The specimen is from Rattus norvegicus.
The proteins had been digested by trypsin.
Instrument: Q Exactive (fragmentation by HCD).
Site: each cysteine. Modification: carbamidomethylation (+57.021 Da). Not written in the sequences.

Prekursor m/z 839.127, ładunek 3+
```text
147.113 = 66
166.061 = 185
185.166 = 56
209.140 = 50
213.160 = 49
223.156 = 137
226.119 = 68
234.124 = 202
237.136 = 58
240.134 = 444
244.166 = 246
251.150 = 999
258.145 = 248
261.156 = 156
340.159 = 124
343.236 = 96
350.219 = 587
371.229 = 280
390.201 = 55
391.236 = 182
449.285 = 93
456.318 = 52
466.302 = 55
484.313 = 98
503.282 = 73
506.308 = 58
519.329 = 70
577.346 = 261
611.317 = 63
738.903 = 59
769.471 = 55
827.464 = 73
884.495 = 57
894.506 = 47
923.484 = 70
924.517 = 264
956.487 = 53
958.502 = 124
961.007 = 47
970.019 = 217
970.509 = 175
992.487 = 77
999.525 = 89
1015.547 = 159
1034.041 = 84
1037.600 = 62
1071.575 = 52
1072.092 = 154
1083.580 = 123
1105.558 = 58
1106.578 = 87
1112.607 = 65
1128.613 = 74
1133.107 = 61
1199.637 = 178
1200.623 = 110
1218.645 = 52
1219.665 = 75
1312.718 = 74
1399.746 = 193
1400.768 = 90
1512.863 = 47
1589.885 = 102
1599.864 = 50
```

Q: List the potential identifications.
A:
* LHVVGAPGGQSLSLSLDDLHKFPK (confidence 0.99)

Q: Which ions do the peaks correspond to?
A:
* 251.150 = b(2)
* 350.219 = b(3)
* 577.346 = b(6)
* 244.166 = y(2)
* 970.019 = y(18)^2
* 1399.746 = y(12)
* 391.236 = y(3)
* 1199.637 = y(10)
* 223.156 = a(2)
* 340.159 = PGGQ internal
* 1083.580 = y(21)^2
* 449.285 = b(4)
* 999.525 = y(8)
* 1034.041 = y(20)^2
* 1312.718 = y(11)
* 519.329 = y(4)
* 226.119 = GAP internal
* 147.113 = y(1)
* 1112.607 = y(9)
* 1133.107 = y(22)^2
* 506.308 = b(5)
* 237.136 = HV internal
* 884.495 = y(7)
* 769.471 = y(6)
* 1599.864 = y(14)
* 209.140 = HV-CO internal
* 961.007 = y(18)-H2O^2
* 1512.863 = y(13)
Likely interfering peptide: GTVIIIANHGDRIDIPPGAVLENK [z=3] - b(3) 258.145, y(2) 261.156, b(4) 371.229, y(3) 390.201, b(5) 484.313, y(4) 503.282, y(8) 827.464, y(9) 924.517, y(10) 1037.600